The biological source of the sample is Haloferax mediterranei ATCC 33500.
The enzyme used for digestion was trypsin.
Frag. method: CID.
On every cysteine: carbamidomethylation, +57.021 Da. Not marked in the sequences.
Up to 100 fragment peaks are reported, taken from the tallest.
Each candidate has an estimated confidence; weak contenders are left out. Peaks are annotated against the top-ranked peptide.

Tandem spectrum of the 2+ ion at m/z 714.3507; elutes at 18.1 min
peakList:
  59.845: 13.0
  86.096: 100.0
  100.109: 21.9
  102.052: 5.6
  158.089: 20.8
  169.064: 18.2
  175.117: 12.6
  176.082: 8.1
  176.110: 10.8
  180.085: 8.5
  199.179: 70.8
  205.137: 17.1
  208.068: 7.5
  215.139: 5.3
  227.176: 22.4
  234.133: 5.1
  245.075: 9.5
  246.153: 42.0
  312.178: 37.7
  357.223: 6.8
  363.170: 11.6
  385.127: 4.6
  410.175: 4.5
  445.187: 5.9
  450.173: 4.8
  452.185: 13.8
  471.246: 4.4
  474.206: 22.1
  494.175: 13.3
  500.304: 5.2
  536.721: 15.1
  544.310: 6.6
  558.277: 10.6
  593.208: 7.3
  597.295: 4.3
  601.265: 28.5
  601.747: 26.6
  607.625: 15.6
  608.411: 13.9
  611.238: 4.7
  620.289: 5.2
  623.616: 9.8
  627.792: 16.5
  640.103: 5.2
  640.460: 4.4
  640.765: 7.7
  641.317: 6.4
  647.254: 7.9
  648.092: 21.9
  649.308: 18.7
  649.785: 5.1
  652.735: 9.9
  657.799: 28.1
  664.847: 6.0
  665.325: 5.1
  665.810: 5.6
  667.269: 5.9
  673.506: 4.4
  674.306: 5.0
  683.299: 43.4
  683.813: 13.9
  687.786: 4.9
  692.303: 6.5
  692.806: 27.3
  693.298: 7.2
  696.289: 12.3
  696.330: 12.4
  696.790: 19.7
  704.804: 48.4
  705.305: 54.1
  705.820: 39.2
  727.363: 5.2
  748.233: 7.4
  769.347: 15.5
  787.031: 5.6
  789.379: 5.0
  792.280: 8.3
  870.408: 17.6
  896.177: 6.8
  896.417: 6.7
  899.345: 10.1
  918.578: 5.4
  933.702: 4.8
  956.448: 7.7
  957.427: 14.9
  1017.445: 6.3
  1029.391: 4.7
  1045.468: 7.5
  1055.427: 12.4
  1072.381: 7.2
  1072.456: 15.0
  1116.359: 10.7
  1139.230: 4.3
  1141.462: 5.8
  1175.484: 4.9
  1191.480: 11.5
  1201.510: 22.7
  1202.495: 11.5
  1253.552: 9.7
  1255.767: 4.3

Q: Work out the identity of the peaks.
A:
  86.10 imm. L/I
  199.18 a2
  246.15 y2
  705.82 precursor-NH3++
  601.27 y10++
  657.80 y11++
  1201.51 y10
  227.18 b2
  158.09 y1-NH3
  870.41 y7
  769.35 y6
  1072.46 y9
  957.43 y8
  175.12 y1
  1055.43 y9-NH3
  558.28 b5
  1253.55 b11
  1045.47 b9
  641.32 b6-H2O
  471.25 b4

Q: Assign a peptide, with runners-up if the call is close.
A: ILEDSTEQEHAR [90%]

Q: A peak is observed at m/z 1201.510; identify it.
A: Assignment for m/z 1201.510: y10, i.e. the last 10 residues (EDSTEQEHAR), charge 1+.